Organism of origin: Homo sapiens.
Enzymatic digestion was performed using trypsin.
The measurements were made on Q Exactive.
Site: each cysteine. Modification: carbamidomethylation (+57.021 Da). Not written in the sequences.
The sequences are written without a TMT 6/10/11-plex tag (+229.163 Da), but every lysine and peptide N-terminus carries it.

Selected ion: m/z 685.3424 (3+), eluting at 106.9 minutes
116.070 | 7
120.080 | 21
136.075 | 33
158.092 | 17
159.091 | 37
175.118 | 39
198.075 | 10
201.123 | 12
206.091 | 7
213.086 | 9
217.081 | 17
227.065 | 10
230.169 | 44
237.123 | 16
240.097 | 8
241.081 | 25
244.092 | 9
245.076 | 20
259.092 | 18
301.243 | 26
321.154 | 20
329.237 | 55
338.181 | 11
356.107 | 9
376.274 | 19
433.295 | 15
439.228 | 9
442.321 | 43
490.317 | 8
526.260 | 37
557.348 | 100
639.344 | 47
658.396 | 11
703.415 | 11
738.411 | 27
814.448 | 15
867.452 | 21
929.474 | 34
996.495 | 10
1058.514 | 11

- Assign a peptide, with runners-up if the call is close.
  VIDEQDEEEVLSTYR (prob. 99%)

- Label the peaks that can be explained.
  136.08 Imm-Y | 158.09 y1-17 | 175.12 y1 | 201.12 internal-LS | 217.08 internal-DE-28 | 227.07 internal-DE-18 | 230.17 whole tag | 241.08 internal-EE-18 | 244.09 internal-QD | 245.08 internal-DE | 259.09 internal-EE | 301.24 a1 | 321.15 y2-17 | 329.24 b1 | 338.18 y2 | 439.23 y3 | 442.32 b2 | 526.26 y4 | 557.35 b3 | 639.34 y5 | 738.41 y6 | 814.45 b5 | 867.45 y7 | 929.47 b6 | 996.50 y8 | 1058.51 b7